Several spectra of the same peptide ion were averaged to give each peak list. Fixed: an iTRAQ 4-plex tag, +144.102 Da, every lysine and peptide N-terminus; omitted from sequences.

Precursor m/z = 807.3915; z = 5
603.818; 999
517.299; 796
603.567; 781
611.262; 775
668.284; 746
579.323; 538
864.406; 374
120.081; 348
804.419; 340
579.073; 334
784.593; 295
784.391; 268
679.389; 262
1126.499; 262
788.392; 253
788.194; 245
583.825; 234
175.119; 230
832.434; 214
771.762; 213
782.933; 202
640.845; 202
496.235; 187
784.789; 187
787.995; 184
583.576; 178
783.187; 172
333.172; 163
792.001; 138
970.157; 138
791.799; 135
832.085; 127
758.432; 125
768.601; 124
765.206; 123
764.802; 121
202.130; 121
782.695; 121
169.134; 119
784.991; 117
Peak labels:
120.08	imm F
175.12	y1
202.13	b1
333.17	b2
496.24	b3
517.30	y9^2+
611.26	b4
668.28	b5
679.39	y6
804.42	y22^3+
864.41	b7
1126.50	b9
Top candidate: GMYDGPVFDLTTT(+79.97)PKGGTPAGSTRGS(+79.97)PTRPNPPVR
Conf.: doubtful
Runners-up: GMYDGPVFDLTTTPKGGT(+79.97)PAGSTRGS(+79.97)PTRPNPPVR (doubtful); GMYDGPVFDLTTTPKGGTPAGS(+79.97)TRGS(+79.97)PTRPNPPVR (doubtful); GMYDGPVFDLT(+79.97)TTPKGGTPAGSTRGS(+79.97)PTRPNPPVR (doubtful)

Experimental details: Sample organism: Mus musculus. Fragment ions were generated by HCD.